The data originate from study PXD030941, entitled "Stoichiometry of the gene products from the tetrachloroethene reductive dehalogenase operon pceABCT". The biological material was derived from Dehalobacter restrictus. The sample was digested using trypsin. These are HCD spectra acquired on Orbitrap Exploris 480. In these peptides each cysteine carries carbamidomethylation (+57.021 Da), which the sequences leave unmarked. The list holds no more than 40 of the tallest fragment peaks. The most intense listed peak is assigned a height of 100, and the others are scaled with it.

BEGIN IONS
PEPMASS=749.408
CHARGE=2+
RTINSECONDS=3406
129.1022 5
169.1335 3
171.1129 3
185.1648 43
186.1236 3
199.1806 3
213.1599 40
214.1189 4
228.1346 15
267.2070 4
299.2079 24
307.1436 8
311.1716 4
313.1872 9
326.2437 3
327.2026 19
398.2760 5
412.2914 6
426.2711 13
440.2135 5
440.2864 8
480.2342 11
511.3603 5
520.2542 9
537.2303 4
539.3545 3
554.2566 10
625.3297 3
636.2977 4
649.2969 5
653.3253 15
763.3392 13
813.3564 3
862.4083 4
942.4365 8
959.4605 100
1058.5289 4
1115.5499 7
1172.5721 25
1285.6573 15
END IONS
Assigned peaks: 129.10 y1-H2O, 171.11 int(IG), 185.16 a2, 186.12 int(VN-CO), 213.16 b2, 214.12 int(VN), 228.13 int(IGG), 307.14 y2, 311.17 int(PVN), 326.24 b3, 327.20 int(IGGV), 412.29 a5, 440.21 int(PVNE), 440.29 b5, 480.23 y8^2, 511.36 a6, 520.25 y4, 539.35 b6, 554.26 int(PVNEN), 649.30 y5, 653.33 int(PVNENV), 763.34 y6, 862.41 y7, 942.44 y8-NH3, 959.46 y8, 1058.53 y9, 1115.55 y10, 1172.57 y11, 1285.66 y12
Likeliest peptide: VIIGGVPVNENVCK
Match probability: 99%
Modifications: only the fixed ones; Chemical formula: C65H112N18O20S; Monoisotopic mass: 1496.8021 Da; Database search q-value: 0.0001; Source protein: Cobalamin-binding protein (GQ588_06470, A0A857DJG3); Location: 176-189; Organism: Dehalobacter restrictus; Precursor neutral mass: 1496.801 Da